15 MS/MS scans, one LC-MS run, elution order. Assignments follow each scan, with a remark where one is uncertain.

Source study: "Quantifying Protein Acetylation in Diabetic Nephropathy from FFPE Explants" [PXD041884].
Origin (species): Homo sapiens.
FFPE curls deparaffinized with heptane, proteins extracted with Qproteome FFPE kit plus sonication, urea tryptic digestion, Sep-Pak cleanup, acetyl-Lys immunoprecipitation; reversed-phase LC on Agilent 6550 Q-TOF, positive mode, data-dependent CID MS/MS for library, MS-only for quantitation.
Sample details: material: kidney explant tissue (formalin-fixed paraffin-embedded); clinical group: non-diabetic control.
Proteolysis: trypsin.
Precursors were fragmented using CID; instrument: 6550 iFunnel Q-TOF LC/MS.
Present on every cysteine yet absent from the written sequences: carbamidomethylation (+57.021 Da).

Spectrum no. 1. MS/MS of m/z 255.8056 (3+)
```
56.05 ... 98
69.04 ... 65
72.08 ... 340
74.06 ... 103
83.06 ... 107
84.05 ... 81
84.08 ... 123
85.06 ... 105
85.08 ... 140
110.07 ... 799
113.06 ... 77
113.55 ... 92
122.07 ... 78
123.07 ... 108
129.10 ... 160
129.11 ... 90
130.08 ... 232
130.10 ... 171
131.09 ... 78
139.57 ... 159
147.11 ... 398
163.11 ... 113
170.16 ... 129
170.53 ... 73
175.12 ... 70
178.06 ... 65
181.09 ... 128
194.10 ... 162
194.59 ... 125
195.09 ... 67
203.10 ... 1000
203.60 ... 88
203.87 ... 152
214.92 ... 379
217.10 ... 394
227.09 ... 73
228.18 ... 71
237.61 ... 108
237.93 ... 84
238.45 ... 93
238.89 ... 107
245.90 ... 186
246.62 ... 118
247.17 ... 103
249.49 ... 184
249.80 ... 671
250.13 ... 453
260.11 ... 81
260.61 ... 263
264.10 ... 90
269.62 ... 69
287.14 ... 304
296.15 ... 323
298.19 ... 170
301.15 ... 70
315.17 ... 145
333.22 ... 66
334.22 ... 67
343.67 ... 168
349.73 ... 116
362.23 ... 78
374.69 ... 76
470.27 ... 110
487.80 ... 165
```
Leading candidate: HGTHSVK
Conf.: 95%
Other possibilities: none
Bonds covered: 4 of 6; Residues the ladder does not order: H1-G2, S5-V6
Fragment annotation: Imm-H (110.07); parent-H2O+++ (249.80); parent-NH3+++ (250.13); y1+ (147.11); b4++ (217.10); Imm-V (72.08); y1-H2O+ (129.10); b3-H2O++ (139.57); y4+ (470.27); y1++ (74.06); b2+ (195.09); y3+ (333.22)

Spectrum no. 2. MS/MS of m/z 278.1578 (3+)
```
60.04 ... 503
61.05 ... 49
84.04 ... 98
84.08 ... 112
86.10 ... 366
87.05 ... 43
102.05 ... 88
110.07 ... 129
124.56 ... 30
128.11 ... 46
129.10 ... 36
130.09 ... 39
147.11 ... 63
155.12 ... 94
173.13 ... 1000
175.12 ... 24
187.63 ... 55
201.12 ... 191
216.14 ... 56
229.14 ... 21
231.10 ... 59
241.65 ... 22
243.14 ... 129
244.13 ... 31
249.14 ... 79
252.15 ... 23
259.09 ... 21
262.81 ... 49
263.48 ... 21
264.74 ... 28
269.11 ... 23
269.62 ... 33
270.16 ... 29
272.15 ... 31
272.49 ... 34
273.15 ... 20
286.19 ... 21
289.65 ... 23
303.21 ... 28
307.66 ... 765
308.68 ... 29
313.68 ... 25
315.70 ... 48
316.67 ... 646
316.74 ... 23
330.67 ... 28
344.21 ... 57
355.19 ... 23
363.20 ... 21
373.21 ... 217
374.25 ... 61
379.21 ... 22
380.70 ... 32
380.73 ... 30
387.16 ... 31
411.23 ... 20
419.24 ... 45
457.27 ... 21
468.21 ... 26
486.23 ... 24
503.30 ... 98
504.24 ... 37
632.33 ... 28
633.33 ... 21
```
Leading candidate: SLEEARK
Conf.: 90%
Other possibilities: none
Bonds covered: 6 of 6; Residues the ladder does not order: none
Fragment annotation: a2+ (173.13); y5-H2O++ (307.66); y5++ (316.67); a1+ (60.04); Imm-L/I (86.10); y6++ (373.21); b2+ (201.12); y4-H2O++ (243.14); Imm-K-NH3 (84.08); Imm-E-H2O (84.04); y4+ (503.30); Imm-E (102.05); y6+++ (249.14); y1+ (147.11); y3+ (374.25); y3++ (187.63); a1+ iso1 (61.05); y1-NH3+ (130.09); y1-H2O+ (129.10); parent-H2O+++ (272.15); y2+ (303.21); y5+ (632.33); internal EEAR (486.23); y4++ (252.15); y2-NH3+ (286.19)

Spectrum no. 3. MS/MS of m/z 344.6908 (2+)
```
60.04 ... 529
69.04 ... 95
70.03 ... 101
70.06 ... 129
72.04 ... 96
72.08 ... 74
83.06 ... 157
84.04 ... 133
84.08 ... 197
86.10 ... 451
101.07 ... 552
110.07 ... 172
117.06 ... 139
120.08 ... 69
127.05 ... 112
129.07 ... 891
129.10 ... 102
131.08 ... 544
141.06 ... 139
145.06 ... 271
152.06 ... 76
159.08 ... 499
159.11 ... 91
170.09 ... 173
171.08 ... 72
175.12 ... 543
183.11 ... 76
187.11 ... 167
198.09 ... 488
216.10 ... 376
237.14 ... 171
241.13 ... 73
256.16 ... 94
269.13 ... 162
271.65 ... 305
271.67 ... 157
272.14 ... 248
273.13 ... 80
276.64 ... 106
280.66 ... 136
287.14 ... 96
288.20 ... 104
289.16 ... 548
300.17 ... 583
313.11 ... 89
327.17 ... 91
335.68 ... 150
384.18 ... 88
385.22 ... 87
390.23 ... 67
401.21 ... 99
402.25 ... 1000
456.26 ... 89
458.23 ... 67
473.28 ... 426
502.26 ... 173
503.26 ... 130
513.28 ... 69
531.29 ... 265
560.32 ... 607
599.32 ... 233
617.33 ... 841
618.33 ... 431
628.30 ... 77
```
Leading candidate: AGSALNR
Conf.: 99%
Other possibilities: none
Bonds covered: 6 of 6; Residues the ladder does not order: none
Fragment annotation: y3+ (402.25); b2+ (129.07); y6+ (617.33); y5+ (560.32); y6-H2O++ (300.17); a2+ (101.07); y2+ (289.16); internal SA-CO (131.08); y1+ (175.12); Imm-S (60.04); internal SA (159.08); b3-H2O+ (198.09); Imm-L/I (86.10); y4+ (473.28); b3+ (216.10); y5-H2O++ (271.65); internal GS (145.06); y2-NH3+ (272.14); y6-H2O+ (599.32); y4++ (237.14); b4-H2O+ (269.13); parent-H2O++ (335.68); internal GS-CO (117.06); y5++ (280.66); internal GS-H2O (127.05); b4+ (287.14); y4-NH3+ (456.26); y3-NH3+ (385.22)

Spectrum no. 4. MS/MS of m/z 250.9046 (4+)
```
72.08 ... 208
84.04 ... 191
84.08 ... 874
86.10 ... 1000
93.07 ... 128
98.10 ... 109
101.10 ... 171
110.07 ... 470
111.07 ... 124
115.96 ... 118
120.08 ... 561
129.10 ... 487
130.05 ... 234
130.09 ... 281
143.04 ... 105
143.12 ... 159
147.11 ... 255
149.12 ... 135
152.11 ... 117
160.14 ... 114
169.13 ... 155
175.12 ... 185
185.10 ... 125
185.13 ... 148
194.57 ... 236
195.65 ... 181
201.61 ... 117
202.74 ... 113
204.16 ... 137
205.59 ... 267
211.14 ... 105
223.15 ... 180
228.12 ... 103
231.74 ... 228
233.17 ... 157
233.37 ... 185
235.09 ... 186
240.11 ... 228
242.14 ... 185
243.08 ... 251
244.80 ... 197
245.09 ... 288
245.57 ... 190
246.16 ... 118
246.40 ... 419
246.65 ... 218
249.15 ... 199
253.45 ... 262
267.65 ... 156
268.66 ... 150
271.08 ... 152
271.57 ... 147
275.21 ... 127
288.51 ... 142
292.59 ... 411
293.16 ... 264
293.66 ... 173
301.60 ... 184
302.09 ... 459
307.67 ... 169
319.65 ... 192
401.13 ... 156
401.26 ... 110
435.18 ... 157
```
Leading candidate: HKEAFLKK
Conf.: 90%
Other possibilities: none
Bonds covered: 3 of 7; Residues the ladder does not order: K2-L6
Fragment annotation: Imm-L/I (86.10); Imm-K-NH3 (84.08); Imm-F (120.08); y1-H2O+ (129.10); Imm-H (110.07); parent-H2O++++ (246.40); y1-NH3+ (130.09); y1+ (147.11); parent-NH3++++ (246.65); Imm-E-H2O (84.04); y7+++ (288.51); y2+ (275.21); Imm-H iso1 (111.07)

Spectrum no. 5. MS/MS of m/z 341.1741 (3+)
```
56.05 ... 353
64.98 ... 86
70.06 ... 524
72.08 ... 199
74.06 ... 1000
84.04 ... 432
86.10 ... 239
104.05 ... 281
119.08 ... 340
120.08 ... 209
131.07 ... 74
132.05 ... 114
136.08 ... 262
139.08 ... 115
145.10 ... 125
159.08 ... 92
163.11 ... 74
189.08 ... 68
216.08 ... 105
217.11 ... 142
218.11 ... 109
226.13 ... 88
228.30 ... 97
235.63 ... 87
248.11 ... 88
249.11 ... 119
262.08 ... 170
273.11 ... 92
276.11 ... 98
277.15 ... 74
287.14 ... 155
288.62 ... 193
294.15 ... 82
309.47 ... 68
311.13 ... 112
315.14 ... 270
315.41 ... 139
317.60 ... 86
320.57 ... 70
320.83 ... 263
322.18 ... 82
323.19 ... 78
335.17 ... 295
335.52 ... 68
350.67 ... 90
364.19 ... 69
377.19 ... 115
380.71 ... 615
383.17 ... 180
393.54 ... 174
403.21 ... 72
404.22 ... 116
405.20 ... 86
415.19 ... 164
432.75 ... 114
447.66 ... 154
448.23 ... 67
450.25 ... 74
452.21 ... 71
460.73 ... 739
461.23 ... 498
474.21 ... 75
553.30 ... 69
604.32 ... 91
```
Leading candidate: TCRPGQFR
Conf.: 85%
Other possibilities: none
Bonds covered: 5 of 7; Residues the ladder does not order: P4-G5, F7-R8
Fragment annotation: a1+ (74.06); y7++ (460.73); y6++ (380.71); Imm-P (70.06); Imm-Q-NH3 (84.04); parent-H2O+++ (335.17); Imm-F (120.08); b2+ (262.08); b7-H2O++ (415.19); y3-NH3++ (217.11); y5+ (604.32); b6++ (350.67); y5-NH3++ (294.15); y3+ (450.25)

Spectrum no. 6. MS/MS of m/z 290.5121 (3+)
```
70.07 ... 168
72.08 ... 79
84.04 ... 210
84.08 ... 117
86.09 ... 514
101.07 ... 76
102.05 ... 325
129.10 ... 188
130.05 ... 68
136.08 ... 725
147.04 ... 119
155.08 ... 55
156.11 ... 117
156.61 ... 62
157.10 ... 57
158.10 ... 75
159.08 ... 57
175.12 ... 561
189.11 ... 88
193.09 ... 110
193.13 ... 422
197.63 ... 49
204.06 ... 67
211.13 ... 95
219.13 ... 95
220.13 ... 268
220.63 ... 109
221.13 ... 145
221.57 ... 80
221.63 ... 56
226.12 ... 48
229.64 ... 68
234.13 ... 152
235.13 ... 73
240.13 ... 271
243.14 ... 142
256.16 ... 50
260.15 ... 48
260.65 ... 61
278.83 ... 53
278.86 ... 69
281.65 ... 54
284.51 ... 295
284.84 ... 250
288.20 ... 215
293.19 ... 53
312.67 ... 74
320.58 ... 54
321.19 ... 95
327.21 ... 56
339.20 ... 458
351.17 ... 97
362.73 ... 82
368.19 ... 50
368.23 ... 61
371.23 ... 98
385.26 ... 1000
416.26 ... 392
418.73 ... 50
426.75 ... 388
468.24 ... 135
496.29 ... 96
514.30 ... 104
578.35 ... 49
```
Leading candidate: QKVEPLR
Conf.: 99%
Other possibilities: none
Bonds covered: 5 of 6; Residues the ladder does not order: K2-V3
Fragment annotation: y3+ (385.26); y1+ (175.12); Imm-L/I (86.09); b3-NH3+ (339.20); y3++ (193.13); Imm-E (102.05); parent-H2O+++ (284.51); b2-NH3+ (240.13); parent-NH3+++ (284.84); y2+ (288.20); Imm-E-H2O (84.04); Imm-P (70.07); b4-H2O++ (234.13); b4++ (243.14); b4-NH3+ (468.24); Imm-K-NH3 (84.08); y4+ (514.30); y6++ (371.23); y4-H2O+ (496.29); Imm-V (72.08); a1+ (101.07); y3-NH3+ (368.23)

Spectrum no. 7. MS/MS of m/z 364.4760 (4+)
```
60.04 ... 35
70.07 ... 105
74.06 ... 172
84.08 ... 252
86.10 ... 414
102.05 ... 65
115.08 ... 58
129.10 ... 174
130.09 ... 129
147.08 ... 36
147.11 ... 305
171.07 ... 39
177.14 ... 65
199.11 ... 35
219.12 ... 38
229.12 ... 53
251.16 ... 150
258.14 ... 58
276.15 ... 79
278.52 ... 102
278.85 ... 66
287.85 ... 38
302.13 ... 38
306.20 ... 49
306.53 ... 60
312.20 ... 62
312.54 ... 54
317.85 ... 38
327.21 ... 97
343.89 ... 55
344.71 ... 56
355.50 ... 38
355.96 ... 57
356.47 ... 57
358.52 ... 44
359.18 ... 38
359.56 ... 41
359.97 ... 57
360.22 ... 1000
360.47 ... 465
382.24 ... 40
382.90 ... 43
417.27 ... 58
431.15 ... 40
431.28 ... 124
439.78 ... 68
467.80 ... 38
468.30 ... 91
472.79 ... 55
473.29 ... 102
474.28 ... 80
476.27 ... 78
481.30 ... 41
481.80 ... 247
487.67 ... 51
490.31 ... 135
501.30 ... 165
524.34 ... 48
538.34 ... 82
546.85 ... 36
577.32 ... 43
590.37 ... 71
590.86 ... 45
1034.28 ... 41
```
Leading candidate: KRLNRPLTLSEK
Conf.: 90%
Other possibilities: none
Bonds covered: 5 of 11; Residues the ladder does not order: K1-L7
Fragment annotation: parent-NH3++++ (360.22); parent-NH3++++ iso1 (360.47); Imm-L/I (86.10); y1+ (147.11); Imm-K-NH3 (84.08); b8-NH3++ (481.80); y1-H2O+ (129.10); y1++ (74.06); b8++ (490.31); y1-NH3+ (130.09); b7-NH3++ (431.28); Imm-P (70.07); b8+++ (327.21); b9-NH3++ (538.34); y2+ (276.15); y4+ (476.27); b10++ (590.37); b7++ (439.78); Imm-E (102.05); y2-H2O+ (258.14); parent-H2O++++ (359.97); y5+ (577.32); b8-H2O++ (481.30); b9++ (546.85); Imm-S (60.04)

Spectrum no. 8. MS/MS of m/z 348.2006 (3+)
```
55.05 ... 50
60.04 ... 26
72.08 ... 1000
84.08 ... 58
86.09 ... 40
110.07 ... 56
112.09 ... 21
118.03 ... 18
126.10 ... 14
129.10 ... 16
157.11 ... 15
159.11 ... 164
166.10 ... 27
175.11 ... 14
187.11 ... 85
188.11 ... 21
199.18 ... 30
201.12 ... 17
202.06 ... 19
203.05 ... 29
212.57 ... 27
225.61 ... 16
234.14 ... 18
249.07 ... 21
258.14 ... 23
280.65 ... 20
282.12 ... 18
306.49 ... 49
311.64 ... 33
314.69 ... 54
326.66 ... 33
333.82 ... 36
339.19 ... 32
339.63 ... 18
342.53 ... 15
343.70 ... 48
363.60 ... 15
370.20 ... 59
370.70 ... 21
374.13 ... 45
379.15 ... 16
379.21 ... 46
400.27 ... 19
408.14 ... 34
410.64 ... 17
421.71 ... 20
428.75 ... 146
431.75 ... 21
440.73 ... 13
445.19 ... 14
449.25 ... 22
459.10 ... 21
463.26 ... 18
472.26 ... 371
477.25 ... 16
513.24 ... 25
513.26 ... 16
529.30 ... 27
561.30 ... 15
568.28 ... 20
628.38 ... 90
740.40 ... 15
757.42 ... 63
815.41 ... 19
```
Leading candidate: VSVEVEKPR
Conf.: 99%
Other possibilities: none
Bonds covered: 6 of 8; Residues the ladder does not order: K7-R9
Fragment annotation: Imm-V (72.08); y8++ (472.26); a2+ (159.11); y7++ (428.75); y5+ (628.38); b2+ (187.11); y6+ (757.42); y6-H2O++ (370.20); Imm-K-NH3 (84.08); y5++ (314.69); y6++ (379.21); y4+ (529.30); Imm-S (60.04); internal EK (258.14); y6-NH3++ (370.70); Imm-R-NH3 (112.09); y3+ (400.27); y8-H2O++ (463.26); parent-NH3+++ (342.53); y6-NH3+ (740.40)

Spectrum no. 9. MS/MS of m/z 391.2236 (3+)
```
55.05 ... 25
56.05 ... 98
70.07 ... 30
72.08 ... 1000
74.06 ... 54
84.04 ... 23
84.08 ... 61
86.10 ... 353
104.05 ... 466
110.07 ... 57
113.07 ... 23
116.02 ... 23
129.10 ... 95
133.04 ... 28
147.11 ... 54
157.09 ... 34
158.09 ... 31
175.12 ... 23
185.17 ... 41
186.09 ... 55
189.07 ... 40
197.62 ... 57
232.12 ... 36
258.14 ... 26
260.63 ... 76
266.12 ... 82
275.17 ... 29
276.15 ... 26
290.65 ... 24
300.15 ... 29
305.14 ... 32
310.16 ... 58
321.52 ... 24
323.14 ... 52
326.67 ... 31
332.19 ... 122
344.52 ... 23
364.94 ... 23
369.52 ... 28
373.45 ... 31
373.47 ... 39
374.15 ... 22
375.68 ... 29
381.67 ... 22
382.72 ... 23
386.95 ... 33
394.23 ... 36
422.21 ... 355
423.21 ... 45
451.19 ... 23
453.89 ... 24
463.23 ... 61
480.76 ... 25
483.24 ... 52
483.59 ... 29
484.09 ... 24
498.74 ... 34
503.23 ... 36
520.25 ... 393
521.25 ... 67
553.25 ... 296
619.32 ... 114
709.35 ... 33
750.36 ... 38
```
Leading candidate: unidentified

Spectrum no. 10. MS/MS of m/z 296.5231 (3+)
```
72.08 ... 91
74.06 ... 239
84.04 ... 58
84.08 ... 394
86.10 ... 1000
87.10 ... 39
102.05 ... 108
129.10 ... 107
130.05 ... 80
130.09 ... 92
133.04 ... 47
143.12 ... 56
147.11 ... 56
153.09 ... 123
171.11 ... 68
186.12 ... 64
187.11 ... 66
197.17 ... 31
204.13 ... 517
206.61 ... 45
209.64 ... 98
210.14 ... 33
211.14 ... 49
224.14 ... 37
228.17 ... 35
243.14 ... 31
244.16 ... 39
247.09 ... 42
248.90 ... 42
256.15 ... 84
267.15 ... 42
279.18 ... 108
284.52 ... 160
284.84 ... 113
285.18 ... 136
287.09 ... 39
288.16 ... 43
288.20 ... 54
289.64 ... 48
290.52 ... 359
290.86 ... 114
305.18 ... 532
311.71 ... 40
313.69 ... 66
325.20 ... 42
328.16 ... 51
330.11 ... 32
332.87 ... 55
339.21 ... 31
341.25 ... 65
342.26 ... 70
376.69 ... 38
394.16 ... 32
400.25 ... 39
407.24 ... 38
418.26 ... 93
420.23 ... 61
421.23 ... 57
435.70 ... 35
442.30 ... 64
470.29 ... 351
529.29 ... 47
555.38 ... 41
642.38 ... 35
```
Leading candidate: KVLELTGK
Conf.: 99%
Other possibilities: none
Bonds covered: 6 of 7; Residues the ladder does not order: K1-V2
Fragment annotation: Imm-L/I (86.10); y3+ (305.18); y2+ (204.13); Imm-K-NH3 (84.08); parent-H2O+++ (290.52); b4+ (470.29); y1++ (74.06); y3++ (153.09); Imm-E (102.05); y1-H2O+ (129.10); y4++ (209.64); y4+ (418.26); y1-NH3+ (130.09); Imm-V (72.08); y2-NH3+ (187.11); b3+ (341.25); a4+ (442.30); y2-H2O+ (186.12); Imm-E-H2O (84.04); y1+ (147.11); b2-NH3+ (211.14); y5-H2O+ (529.29); y3-NH3+ (288.16); y4-H2O+ (400.25); y6-H2O+ (642.38); b2+ (228.17); internal LE (243.14)

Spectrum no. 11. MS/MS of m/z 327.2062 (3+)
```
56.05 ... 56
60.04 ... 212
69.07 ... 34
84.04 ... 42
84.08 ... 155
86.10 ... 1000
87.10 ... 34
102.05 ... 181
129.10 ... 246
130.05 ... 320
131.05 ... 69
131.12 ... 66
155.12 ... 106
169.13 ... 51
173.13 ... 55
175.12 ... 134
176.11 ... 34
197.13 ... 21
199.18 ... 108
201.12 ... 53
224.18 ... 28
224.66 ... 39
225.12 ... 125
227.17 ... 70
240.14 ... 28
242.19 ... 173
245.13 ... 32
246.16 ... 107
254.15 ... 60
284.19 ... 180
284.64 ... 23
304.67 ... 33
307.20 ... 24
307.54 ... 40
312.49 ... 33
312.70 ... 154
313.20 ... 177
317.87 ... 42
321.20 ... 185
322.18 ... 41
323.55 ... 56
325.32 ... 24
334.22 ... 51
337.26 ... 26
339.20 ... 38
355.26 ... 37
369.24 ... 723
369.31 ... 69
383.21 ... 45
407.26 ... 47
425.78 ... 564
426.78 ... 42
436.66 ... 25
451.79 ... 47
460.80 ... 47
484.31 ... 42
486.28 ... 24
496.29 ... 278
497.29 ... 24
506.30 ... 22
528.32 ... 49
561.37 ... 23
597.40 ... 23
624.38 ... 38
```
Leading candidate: [Acetyl]-SILKIHAR
Conf.: 99%
Other possibilities: none
Bonds covered: 7 of 7; Residues the ladder does not order: none
Fragment annotation: Imm-L/I (86.10); y6++ (369.24); y7++ (425.78); b1+ (130.05); y4+ (496.29); Imm-S (60.04); parent-H2O+++ (321.20); a1+ (102.05); y7+++ (284.19); internal LK (242.19); Imm-K-NH3 (84.08); y5++ (312.70); y1+ (175.12); b2-H2O+ (225.12); y2+ (246.16); y3+ (383.21); b4+ (484.31); y5+ (624.38); y4-NH3++ (240.14); b5+ (597.40)

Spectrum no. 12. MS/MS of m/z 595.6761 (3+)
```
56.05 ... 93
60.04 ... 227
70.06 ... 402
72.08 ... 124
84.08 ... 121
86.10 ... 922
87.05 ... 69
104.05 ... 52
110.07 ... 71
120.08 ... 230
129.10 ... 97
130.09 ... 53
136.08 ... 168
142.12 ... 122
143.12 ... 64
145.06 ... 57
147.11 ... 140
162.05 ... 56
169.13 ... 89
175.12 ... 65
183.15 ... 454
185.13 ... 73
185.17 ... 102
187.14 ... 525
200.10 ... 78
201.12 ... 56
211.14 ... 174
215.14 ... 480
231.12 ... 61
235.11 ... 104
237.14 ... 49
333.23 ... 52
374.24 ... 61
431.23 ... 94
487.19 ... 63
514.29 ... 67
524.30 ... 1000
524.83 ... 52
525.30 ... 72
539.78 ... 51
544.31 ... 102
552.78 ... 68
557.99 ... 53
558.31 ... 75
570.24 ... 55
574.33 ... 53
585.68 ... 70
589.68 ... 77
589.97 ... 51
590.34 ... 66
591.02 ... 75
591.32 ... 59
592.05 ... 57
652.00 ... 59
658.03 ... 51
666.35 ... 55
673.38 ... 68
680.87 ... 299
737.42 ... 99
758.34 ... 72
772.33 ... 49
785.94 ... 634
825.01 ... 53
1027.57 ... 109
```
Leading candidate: LTPIGYIPKEDALNLK
Conf.: 90%
Other possibilities: none
Bonds covered: 7 of 15; Residues the ladder does not order: L1-T2, G5-I7, P8-E10, D11-L13, N14-L15
Fragment annotation: y14+++ (524.30); Imm-L/I (86.10); y14++ (785.94); a2+ (187.14); b2+ (215.14); internal PI-CO (183.15); Imm-P (70.06); y12++ (680.87); internal PI (211.14); Imm-Y (136.08); y1+ (147.11); Imm-K-NH3 (84.08); y9+ (1027.57); internal PIGYI (544.31); y13++ (737.42); y1-H2O+ (129.10); internal PIGY (431.23); parent-H2O+++ (589.68); internal AL (185.13); Imm-N (87.05); y6+ (673.38); y9++ (514.29); y3+ (374.24); y1-NH3+ (130.09)

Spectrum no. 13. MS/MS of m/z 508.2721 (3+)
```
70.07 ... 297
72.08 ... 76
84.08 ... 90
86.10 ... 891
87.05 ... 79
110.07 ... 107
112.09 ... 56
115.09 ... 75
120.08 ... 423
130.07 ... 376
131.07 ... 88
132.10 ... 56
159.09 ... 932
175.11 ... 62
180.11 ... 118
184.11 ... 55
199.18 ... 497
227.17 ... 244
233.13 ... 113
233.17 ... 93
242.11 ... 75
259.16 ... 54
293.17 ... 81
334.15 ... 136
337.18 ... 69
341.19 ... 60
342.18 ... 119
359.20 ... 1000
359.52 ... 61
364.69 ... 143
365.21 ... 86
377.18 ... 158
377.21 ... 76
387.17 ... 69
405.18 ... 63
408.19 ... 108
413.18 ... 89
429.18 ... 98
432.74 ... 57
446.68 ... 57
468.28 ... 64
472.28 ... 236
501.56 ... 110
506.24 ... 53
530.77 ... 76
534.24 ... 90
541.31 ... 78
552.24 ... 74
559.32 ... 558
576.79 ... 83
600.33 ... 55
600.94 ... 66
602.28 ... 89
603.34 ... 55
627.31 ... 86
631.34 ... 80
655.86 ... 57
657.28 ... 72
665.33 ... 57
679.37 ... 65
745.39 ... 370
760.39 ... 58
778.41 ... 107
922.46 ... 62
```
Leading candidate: LLSGPYFWSLPSR
Conf.: 99%
Other possibilities: none
Bonds covered: 8 of 12; Residues the ladder does not order: S3-G4, P11-R13
Fragment annotation: y3+ (359.20); Imm-W (159.09); Imm-L/I (86.10); y5+ (559.32); a2+ (199.18); Imm-F (120.08); y6+ (745.39); Imm-P (70.07); b2+ (227.17); y4+ (472.28); y6-NH3++ (364.69); internal FW (334.15); y3-NH3+ (342.18); y3++ (180.11); internal PYF (408.19); b7+ (778.41); y9++ (576.79); b6+ (631.34); y5-H2O+ (541.31); b5+ (468.28); internal SGPY (405.18); y3-H2O+ (341.19); b7-H2O+ (760.39)

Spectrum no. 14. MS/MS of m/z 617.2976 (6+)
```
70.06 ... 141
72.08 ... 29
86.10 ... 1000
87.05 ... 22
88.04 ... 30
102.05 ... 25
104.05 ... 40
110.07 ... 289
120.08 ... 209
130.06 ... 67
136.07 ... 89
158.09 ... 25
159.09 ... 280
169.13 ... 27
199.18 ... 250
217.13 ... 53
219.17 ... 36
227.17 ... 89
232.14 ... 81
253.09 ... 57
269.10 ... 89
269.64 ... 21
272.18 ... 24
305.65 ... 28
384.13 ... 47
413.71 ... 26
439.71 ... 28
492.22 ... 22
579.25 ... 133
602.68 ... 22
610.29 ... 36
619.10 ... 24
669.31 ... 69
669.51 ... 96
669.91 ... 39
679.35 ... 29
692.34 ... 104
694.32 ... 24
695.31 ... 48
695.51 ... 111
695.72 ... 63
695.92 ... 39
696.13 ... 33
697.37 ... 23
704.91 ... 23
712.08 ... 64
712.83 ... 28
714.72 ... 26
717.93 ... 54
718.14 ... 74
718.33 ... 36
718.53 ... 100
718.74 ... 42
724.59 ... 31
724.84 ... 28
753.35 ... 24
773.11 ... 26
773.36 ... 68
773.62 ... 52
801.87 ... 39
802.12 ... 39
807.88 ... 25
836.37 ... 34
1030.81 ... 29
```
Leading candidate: IIMHDPFAMRPFFGYNFGHYLEHWLSMEGR
Conf.: 90%
Other possibilities: none
Bonds covered: 8 of 29; Residues the ladder does not order: M3-D5, P6-F17, G18-H23, M27-E28, G29-R30
Fragment annotation: Imm-L/I (86.10); Imm-H (110.07); Imm-W (159.09); a2+ (199.18); Imm-F (120.08); Imm-P (70.06); y5+ (579.25); y6+ (692.34); internal MH (269.10); b2+ (227.17); Imm-Y (136.07); y2+ (232.14); internal HD (253.09); internal MHD (384.13); Imm-M (104.05); b5+ (610.29); Imm-D (88.04); b5++ (305.65); y7++ (439.71); y1-NH3+ (158.09); y13++ (807.88); Imm-E (102.05); y4+ (492.22); Imm-N (87.05)

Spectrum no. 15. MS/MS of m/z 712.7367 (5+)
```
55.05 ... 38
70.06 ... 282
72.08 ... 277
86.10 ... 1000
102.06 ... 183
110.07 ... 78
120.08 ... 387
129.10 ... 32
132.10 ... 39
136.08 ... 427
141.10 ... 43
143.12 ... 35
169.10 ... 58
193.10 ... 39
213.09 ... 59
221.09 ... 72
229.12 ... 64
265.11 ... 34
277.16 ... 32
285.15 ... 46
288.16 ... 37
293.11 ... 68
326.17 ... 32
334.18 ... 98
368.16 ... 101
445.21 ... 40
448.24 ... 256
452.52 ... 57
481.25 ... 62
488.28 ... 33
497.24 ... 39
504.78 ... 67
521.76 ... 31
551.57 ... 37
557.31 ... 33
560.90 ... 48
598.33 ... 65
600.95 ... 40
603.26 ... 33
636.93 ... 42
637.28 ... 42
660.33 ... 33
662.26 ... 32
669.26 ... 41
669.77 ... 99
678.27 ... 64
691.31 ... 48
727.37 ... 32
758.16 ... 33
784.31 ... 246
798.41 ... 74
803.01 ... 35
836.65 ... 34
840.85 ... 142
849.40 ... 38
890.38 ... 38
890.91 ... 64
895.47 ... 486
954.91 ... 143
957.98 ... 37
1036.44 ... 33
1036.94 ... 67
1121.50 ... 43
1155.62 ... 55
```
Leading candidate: HGEGGHYHYDTTPDIVEYLGYFLPAEFLYR
Conf.: 90%
Other possibilities: none
Bonds covered: 13 of 29; Residues the ladder does not order: H1-T12, P13-D14, L19-G20, F27-R30
Fragment annotation: Imm-L/I (86.10); y7+ (895.47); Imm-Y (136.08); Imm-F (120.08); Imm-P (70.06); Imm-V (72.08); y7++ (448.24); b14++ (784.31); Imm-E (102.06); b17++ (954.91); b15++ (840.85); internal GYF (368.16); internal YLG (334.18); Imm-H (110.07); y6+ (798.41); internal GY (221.09); internal EY (293.11); b18++ iso1 (1036.94); y8++ (504.78); y4+ (598.33); b12++ (678.27); internal DI (229.12); internal LGYF (481.25); internal PD (213.09); internal PA (169.10); b12+++ (452.52); y9+ (1155.62); b15+++ (560.90); b18+++ (691.31); internal PA-CO (141.10); b20++ (1121.50); b17+++ (636.93); b12-H2O++ (669.26); internal PAEF (445.21); internal GY-CO (193.10); internal YLGY (497.24); b16++ (890.38); b18++ (1036.44); internal PDI (326.17); y5+ (727.37); internal YL (277.16)